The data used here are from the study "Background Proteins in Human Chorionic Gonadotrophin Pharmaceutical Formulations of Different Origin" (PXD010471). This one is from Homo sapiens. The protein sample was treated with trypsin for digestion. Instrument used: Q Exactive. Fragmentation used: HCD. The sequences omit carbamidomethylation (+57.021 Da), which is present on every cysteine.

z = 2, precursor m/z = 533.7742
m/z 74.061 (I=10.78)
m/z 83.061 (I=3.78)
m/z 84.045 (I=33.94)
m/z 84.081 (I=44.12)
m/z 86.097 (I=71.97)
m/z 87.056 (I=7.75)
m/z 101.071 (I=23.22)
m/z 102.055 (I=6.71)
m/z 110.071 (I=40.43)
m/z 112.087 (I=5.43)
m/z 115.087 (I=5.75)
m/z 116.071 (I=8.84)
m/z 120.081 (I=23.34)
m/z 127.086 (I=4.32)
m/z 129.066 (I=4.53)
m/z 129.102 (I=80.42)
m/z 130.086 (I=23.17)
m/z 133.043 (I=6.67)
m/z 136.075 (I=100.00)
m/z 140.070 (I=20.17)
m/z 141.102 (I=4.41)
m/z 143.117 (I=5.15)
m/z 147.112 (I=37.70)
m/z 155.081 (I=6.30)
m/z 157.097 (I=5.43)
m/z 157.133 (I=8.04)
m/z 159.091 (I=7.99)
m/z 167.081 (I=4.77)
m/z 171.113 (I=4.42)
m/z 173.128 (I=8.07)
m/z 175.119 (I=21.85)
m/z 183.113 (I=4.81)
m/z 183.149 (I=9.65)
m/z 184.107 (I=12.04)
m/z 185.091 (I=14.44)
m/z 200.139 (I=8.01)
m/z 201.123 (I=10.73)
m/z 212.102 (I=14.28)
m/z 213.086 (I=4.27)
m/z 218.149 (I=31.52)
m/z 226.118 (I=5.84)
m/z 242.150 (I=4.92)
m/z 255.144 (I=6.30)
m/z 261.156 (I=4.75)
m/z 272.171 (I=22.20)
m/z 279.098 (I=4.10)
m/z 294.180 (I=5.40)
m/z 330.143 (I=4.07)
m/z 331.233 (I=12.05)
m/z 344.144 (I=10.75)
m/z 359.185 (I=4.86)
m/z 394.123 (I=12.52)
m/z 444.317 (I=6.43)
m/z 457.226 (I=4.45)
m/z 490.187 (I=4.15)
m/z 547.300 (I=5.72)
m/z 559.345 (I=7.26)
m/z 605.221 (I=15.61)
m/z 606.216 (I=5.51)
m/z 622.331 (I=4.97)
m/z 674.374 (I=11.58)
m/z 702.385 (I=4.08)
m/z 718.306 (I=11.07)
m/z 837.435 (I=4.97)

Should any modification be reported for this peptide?
No, none.

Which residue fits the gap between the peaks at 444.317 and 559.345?
For a gap of 115.028, the match is aspartate (D), with residue mass 115.027.

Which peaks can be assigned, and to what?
{"136.075": "Y immonium", "129.102": "y1-H2O+", "86.097": "L/I immonium", "84.081": "K-NH3 immonium", "147.112": "y1+", "84.045": "Q-NH3 immonium", "218.149": "y2+", "101.071": "a1+", "130.086": "y1-NH3+", "605.221": "b5-H2O+", "212.102": "b2-H2O+", "394.123": "internal YDD", "331.233": "y3+", "674.374": "y6+", "718.306": "b6-H2O+", "74.061": "T immonium", "344.144": "internal DDL", "201.123": "y2-NH3+", "200.139": "y2-H2O+", "559.345": "y5+", "444.317": "y4+", "837.435": "y7+", "457.226": "internal DDLL", "213.086": "b2-NH3+", "279.098": "internal YD"}

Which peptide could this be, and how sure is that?
QTYDDLLAK
Estimated probability: 99%

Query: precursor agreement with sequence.
The theoretical m/z is 533.7744, which gives an error of -0.4 ppm.

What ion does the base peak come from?
That peak, m/z 136.075, is Y immonium: the immonium ion of tyrosine.